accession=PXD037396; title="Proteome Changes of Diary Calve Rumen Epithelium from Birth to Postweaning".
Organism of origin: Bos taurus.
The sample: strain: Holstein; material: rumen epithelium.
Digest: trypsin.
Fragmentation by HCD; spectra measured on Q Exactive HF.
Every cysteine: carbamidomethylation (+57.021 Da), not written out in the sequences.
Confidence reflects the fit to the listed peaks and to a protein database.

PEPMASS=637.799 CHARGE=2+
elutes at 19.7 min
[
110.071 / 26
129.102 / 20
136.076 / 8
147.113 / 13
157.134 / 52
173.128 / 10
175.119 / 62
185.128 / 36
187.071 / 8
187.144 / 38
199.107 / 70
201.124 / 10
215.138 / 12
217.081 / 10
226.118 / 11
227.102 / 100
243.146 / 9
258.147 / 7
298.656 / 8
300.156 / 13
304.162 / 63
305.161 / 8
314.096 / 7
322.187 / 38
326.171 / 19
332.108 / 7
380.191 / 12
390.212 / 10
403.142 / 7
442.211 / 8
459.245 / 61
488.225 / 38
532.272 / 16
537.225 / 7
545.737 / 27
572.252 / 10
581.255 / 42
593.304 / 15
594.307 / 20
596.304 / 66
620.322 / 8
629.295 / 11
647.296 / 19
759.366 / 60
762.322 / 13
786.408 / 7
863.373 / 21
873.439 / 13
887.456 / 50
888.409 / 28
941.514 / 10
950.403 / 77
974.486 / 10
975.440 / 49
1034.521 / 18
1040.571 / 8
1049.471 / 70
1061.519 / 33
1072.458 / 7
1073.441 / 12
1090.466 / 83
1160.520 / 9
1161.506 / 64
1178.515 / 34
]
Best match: IADSEYHHFR, probability 99%
Mods: none | Chemical formula: C57H79N17O17 | Theoretical neutral mass: 1273.5840 Da | Matched intensity: 49% | Cleavage: one end was not made by the enzyme | Order not shown by the fragments: none
Ions assigned: [(110.071, "Imm-H"), (136.076, "Imm-Y"), (157.134, "a2"), (175.119, "y1"), (185.128, "b2"), (187.071, "internal AD"), (217.081, "internal SE"), (300.156, "b3"), (305.161, "y2-NH3"), (314.096, "internal DSE-H2O"), (322.187, "y2"), (332.108, "internal DSE"), (380.191, "y5++"), (403.142, "internal ADSE"), (459.245, "y3"), (488.225, "y7++"), (537.225, "y8-NH3++"), (545.737, "y8++"), (572.252, "y9-H2O++"), (581.255, "y9++"), (596.304, "y4"), (759.366, "y5"), (888.409, "y6"), (975.440, "y7"), (1072.458, "y8-H2O"), (1073.441, "y8-NH3"), (1090.466, "y8"), (1161.506, "y9")]